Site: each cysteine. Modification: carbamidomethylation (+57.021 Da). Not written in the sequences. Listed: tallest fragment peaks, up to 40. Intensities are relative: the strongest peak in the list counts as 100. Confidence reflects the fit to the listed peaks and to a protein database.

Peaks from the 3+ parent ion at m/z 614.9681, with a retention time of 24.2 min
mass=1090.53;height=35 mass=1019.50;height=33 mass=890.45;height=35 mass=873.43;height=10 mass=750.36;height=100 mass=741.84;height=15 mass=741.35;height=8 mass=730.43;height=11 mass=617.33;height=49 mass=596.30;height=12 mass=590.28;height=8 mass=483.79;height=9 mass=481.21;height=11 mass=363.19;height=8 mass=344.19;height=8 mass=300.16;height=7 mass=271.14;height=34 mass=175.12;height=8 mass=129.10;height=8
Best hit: TK[GG]SNAHAECLSQVQR
ID confidence: near certain, 99%
Other possibilities: none
Monoisotopic mass: 1841.8802 Da | Mass error: +1.2 ppm | Bond coverage: 7 of 14 | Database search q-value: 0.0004 | Order not fixed by the main ion series: T1-K2, S3-H6, S11-Q14
Ions assigned:
750.36 y13^2
617.33 y5
1090.53 y9
890.45 y7
1019.50 y8
741.84 y13-17^2
730.43 y6
873.43 y7-17
344.19 b2
741.35 y13-18^2
175.12 y1
300.16 y5-18^2

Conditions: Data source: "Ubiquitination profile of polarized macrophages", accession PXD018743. Organism of origin: Mus musculus. Recorded for this sample: material: macrophages; treatment: lipopolysaccharide; extract: K-ε-GG ubiquitin remnant peptide enrichment. Enzyme used for proteolysis: trypsin. Acquisition details: instrument Q Exactive, fragmentation HCD.